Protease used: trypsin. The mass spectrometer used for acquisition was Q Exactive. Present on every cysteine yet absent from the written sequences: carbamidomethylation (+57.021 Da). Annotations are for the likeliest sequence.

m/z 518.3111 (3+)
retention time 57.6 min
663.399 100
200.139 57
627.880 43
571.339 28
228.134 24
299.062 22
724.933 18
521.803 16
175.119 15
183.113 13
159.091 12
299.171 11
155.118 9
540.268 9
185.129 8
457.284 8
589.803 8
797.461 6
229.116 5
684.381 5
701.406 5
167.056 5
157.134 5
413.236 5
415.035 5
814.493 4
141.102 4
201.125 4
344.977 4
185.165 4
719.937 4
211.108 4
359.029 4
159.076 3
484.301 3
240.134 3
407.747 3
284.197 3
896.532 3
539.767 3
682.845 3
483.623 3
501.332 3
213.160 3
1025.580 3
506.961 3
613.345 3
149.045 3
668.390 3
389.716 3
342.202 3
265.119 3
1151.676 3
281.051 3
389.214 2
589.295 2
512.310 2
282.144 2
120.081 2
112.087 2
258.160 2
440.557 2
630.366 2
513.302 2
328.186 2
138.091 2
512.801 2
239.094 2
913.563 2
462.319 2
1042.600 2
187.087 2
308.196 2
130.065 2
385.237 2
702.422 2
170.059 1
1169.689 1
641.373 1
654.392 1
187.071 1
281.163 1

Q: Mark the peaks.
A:
m/z 175.119: y1
m/z 501.332: y4
m/z 630.366: y5
m/z 701.406: y6
m/z 814.493: y7
m/z 407.747: y7^2+
m/z 913.563: y8
m/z 457.284: y8^2+
m/z 1042.600: y9
m/z 521.803: y9^2+
m/z 571.339: y10^2+
m/z 627.880: y11^2+
m/z 663.399: y12^2+
m/z 719.937: y13^2+
m/z 228.134: b2
m/z 299.171: b3
m/z 1151.676: b11
m/z 484.301: y4-NH3
m/z 613.345: y5-NH3
m/z 684.381: y6-NH3
m/z 342.202: y6-H2O^2+
m/z 797.461: y7-NH3
m/z 896.532: y8-NH3
m/z 1025.580: y9-NH3
m/z 512.801: y9-H2O^2+
m/z 654.392: y12-H2O^2+
m/z 211.108: b2-NH3
m/z 281.163: b3-H2O
m/z 282.144: b3-NH3
m/z 200.139: a2
m/z 512.310: prec-H2O^3+
m/z 157.134: internal-LA-CO
m/z 185.129: internal-LA
m/z 185.165: internal-LV-CO
m/z 213.160: internal-LV
m/z 284.197: internal-ALV
m/z 328.186: internal-VEV
m/z 413.236: internal-ALVE
m/z 112.087: Imm-R-NH3
m/z 513.302: y9-H2O^2+ M+1

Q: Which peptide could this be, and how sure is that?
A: NLALVEVLAEVARR 0.99

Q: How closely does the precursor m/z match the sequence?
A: The m/z should be 518.3105 in theory, so the error is +1.2 ppm.

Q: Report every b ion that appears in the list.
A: b2, b3 and b11.